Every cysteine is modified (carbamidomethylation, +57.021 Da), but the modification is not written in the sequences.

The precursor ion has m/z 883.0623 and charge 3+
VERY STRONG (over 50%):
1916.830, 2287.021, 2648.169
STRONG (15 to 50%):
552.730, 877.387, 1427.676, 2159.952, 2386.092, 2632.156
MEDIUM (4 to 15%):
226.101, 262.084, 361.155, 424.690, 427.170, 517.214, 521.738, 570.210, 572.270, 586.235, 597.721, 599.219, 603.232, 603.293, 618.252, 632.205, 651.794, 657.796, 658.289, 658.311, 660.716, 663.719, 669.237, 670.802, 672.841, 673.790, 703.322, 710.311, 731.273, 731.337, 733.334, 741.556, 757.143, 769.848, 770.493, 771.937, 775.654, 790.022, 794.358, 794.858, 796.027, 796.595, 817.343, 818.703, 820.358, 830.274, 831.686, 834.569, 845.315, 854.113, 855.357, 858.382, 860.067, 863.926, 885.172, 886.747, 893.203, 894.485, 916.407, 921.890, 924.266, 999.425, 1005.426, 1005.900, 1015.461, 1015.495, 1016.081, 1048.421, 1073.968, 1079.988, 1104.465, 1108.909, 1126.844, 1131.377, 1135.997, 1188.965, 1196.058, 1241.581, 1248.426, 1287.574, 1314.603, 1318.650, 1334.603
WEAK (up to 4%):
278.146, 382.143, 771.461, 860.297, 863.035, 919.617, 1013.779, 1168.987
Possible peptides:
1) TCVQEISNQCLPLPCHADGYER, 99%
Mods: only the fixed ones
Theoretical neutral mass: 2646.1625 Da
Precursor error: +1.0 ppm
Explained intensity: 34%
Bonds covered: 11 of 21
Fragment assignments: 710.31 [y6] | 1104.47 [y9] | 552.73 [y9(2+)] | 1314.60 [y11] | 657.80 [y11(2+)] | 1427.68 [y12] | 794.36 [y13(2+)] | 858.38 [y14(2+)] | 1916.83 [y16] | 1015.46 [y17(2+)] | 1079.99 [y18(2+)] | 2287.02 [y19] | 2386.09 [y20] | 262.08 [b2] | 361.16 [b3] | 618.25 [b5] | 731.34 [b6] | 877.39 [prec-NH3(3+)] | 794.86 [y13(2+)+i]

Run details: Protease for the digest: trypsin. What were the spectra measured on? timsTOF Pro.